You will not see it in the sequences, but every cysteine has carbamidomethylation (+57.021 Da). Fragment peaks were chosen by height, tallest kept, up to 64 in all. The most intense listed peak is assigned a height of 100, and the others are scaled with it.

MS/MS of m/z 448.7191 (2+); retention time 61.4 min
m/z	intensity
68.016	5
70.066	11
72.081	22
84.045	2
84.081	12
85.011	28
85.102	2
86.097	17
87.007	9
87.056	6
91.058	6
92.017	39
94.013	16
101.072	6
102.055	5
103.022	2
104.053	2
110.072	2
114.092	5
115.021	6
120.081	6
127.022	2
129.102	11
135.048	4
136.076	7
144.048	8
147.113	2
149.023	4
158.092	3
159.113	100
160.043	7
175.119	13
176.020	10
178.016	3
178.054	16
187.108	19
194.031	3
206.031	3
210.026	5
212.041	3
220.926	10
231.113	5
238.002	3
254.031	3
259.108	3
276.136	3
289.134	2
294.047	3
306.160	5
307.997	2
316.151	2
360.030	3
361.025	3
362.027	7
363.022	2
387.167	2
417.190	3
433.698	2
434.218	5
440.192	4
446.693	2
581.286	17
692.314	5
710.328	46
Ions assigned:
  175.119 y1 +R
  306.160 y2 +M
  434.218 y3 +Q
  581.286 y4 +F
  710.328 y5 +E
  187.108 b2 +SV
  316.151 b3 +E
  158.092 y1-17
  289.134 y2-17
  417.190 y3-17
  692.314 y5-18
  159.113 a2
  276.136 int(FQ)
  72.081 Imm-V
  84.045 Imm-E-18
  101.072 Imm-Q
  102.055 Imm-E
  104.053 Imm-M
  120.081 Imm-F
Candidate: SVEFQMR
Certainty: 0.99
Mods: none
Formula: C38H61N11O12S
Theoretical neutral mass: 895.4222 Da
Intensity explained: 46%

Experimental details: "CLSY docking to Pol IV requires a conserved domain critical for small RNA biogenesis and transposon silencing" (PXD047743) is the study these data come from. The sample under study is from Arabidopsis thaliana. The sample: material: flowers, immunoprecipitated. Enzyme: trypsin. Acquired on Q Exactive.